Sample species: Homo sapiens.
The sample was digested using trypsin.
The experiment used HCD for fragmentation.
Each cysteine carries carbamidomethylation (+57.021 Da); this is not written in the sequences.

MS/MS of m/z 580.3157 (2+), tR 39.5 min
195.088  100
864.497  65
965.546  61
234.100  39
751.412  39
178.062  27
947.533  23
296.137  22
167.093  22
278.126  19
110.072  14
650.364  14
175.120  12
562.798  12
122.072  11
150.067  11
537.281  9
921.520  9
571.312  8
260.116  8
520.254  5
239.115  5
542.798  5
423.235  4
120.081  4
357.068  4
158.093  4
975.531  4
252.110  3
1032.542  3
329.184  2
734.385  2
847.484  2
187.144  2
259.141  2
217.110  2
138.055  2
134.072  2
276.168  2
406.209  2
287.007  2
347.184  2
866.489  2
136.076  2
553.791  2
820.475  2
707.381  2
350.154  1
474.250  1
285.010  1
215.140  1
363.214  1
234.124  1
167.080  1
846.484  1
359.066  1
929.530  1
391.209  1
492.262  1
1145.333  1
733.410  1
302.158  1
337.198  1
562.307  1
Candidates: {"GHTLTLNFTR": "high"}
Mods: none
Formula: C51H82N16O15
Monoisotopic mass: 1158.6146 Da
Source protein: Lysosome-associated membrane glycoprotein 1 (LAMP1, P11279)
Residues: 97-106
Neutral mass: 1158.617 Da
Order taken from the database: G1-H2
Fragment annotation: 175.120 [y1+], 276.168 [y2+], 423.235 [y3+], 537.281 [y4+], 650.364 [y5+], 751.412 [y6+], 864.497 [y7+], 965.546 [y8+], 195.088 [b2+], 296.137 [b3+], 158.093 [y1-NH3+], 259.141 [y2-NH3+], 406.209 [y3-NH3+], 520.254 [y4-NH3+], 734.385 [y6-NH3+], 846.484 [y7-H2O+], 947.533 [y8-H2O+], 542.798 [y9-H2O++], 278.126 [b3-H2O+], 391.209 [b4-H2O+], 492.262 [b5-H2O+], 167.093 [a2+], 571.312 [precursor-H2O++], 187.144 [int TL-CO], 215.140 [int TL], 239.115 [int HT], 329.184 [int TLN], 110.072 [imm H], 120.081 [imm F]